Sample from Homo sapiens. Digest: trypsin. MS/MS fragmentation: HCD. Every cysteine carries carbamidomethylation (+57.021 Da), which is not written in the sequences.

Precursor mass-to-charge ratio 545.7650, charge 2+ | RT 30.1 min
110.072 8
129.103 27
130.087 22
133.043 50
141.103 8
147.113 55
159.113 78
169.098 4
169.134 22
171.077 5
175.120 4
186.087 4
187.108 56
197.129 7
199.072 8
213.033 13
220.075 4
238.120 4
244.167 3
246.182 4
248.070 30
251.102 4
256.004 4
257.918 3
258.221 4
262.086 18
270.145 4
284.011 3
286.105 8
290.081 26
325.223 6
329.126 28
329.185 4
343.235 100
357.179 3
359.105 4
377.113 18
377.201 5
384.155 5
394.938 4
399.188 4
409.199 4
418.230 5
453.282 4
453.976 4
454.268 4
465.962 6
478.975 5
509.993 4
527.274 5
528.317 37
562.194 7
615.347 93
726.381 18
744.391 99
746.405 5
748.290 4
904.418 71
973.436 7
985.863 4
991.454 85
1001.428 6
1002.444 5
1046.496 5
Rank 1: VSCESGQPVK
Certainty: 99%
PTMs: only the fixed ones; Molecular formula: C44H75N13O17S; Explained intensity: 85%; Neutral mass: 1089.515 Da; Order taken from the database: G6-Q7
What each peak is: 343.235 -> y3 | 744.391 -> y7 | 615.347 -> y6 | 991.454 -> y9 | 159.113 -> a2 | 904.418 -> y8 | 187.108 -> b2 | 147.113 -> y1 | 133.043 -> immonium C(cam) | 528.317 -> y5 | 248.070 -> SC internal | 329.126 -> b3-H2O | 129.103 -> y1-H2O | 290.081 -> CE internal | 130.087 -> y1-NH3 | 169.134 -> PV-CO internal | 377.113 -> SCE internal | 262.086 -> CE-CO internal | 726.381 -> y7-H2O | 197.129 -> PV internal | 973.436 -> y9-H2O | 325.223 -> y3-H2O | 748.290 -> b7 | 453.282 -> y4-H2O | 454.268 -> y4-NH3 | 246.182 -> y2 | 220.075 -> SC-CO internal | 169.098 -> b2-H2O | 186.087 -> GQ internal | 359.105 -> SCE-H2O internal